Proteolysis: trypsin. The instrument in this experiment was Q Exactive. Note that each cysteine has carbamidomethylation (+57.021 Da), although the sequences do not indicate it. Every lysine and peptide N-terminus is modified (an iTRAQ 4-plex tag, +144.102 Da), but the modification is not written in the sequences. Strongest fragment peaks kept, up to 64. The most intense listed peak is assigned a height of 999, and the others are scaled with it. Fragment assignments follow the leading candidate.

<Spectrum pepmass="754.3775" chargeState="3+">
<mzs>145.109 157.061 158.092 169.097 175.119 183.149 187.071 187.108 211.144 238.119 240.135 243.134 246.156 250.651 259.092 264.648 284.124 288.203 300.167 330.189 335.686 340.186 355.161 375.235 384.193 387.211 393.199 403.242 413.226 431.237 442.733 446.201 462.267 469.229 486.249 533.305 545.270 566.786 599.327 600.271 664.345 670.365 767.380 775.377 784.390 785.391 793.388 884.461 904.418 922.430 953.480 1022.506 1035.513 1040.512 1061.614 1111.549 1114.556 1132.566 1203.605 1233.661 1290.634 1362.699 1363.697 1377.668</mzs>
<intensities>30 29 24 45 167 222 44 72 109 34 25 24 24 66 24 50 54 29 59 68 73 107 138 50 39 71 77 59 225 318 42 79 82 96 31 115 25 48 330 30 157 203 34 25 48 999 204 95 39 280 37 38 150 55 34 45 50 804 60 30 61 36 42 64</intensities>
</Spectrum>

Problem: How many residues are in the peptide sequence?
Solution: 21 amino acid residues.

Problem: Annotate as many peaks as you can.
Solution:
y1 +R 175.12
y2 +L 288.20
y3 +S 375.24
y4 +S 462.27
y5 +A 533.31
y6 +M 664.35
y7 +E 793.39
y8 +E 922.43
y9 +L 1035.51
y10 +P 1132.57
y10^2+ 566.79
y11 +A 1203.61
y12 +S 1290.63
y13 +S 1377.67
b2 +AN 330.19
b3 +T 431.24
b5 +PA 599.33
b6 +A 670.37
b7 +D 785.39
b8 +V 884.46
y1-NH3 158.09
y7-H2O 775.38
y8-H2O 904.42
y10-H2O 1114.56
b3-H2O 413.23
b7-H2O 767.38
b9-H2O 953.48
b10-H2O 1040.51
b11-H2O 1111.55
a3 403.24
internal-PA 169.10
internal-PL-CO 183.15
internal-AD 187.07
internal-VS 187.11
internal-PL 211.14
internal-PAA 240.14
internal-LE 243.13
internal-EE 259.09
internal-PLE 340.19
internal-PAAD 355.16
internal-PLEE 469.23
internal-PLEEM 600.27
intact tag 145.11

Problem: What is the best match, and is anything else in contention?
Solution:
1. ANTPAADVSSAPLEEMASSLR (99%)